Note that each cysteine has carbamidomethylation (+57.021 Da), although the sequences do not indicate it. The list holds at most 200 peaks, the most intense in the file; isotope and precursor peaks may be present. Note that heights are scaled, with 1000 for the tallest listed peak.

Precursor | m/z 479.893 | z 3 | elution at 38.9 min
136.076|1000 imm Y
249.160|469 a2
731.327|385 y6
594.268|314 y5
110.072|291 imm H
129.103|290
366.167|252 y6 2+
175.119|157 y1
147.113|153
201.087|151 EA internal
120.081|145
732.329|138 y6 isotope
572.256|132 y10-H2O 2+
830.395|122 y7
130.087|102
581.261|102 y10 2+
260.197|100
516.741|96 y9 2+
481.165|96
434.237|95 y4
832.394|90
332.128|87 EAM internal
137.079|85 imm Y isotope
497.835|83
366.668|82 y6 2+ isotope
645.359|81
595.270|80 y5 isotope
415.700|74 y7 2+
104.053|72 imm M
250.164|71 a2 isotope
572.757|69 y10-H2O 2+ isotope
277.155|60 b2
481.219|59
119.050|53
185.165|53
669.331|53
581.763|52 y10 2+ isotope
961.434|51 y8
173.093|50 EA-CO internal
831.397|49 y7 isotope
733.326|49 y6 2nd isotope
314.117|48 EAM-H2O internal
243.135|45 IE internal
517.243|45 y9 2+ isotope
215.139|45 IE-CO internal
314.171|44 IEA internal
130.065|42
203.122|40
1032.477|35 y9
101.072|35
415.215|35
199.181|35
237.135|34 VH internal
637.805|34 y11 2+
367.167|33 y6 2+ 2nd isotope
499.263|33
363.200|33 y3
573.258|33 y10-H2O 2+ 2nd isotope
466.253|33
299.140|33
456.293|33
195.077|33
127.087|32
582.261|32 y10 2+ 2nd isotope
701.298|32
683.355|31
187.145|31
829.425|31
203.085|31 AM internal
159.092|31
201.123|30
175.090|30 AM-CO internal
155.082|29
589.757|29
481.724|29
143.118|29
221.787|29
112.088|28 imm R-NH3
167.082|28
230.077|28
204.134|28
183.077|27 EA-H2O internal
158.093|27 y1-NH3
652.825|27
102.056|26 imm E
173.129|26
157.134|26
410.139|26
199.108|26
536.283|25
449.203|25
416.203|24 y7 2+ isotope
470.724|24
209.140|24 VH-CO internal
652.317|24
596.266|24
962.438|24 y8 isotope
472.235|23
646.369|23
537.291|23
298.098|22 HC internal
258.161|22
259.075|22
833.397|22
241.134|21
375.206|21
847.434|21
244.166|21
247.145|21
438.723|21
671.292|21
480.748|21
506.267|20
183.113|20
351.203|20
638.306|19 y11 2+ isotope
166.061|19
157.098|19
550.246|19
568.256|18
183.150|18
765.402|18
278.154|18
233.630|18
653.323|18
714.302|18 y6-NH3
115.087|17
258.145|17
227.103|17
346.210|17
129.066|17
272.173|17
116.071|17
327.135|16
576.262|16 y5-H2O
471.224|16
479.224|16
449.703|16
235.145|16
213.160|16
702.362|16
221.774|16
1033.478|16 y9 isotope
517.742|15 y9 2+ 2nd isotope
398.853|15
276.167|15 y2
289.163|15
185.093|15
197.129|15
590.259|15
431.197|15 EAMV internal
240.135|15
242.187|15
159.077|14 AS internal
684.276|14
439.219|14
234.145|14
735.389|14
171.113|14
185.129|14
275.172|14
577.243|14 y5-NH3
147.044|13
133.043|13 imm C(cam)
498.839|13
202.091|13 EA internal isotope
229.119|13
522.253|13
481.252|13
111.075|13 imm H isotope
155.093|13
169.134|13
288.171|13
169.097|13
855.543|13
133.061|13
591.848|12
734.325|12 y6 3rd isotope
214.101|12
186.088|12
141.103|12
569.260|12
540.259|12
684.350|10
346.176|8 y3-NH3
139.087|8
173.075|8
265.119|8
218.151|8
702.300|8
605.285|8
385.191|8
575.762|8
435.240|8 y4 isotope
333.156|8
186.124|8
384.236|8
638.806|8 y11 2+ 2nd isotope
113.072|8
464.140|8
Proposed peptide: YIEAMVHCASTR [very high]
Mods: only the fixed ones
Formula: C60H96N18O19S2
Calculated mass: 1436.6541 Da
Explained intensity: 60%
Cleavages seen: 11 of 11
Measured neutral mass: 1436.657 Da
Order taken from the database: none
Probably mixed in: KYYMDLK [z=2] - 147.113 y1, 260.197 y2, 506.267 y4, 669.331 y5, 701.298 b5, 832.394 y6

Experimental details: Species: Homo sapiens. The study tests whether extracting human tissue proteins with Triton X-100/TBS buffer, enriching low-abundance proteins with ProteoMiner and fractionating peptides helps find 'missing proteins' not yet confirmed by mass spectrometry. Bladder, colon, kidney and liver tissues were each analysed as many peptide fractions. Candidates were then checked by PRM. Conditions of this sample: material: bladder tissue; method: LC-MS/MS, Q Exactive HF. For digestion, trypsin was used. How were the ions fragmented? By HCD.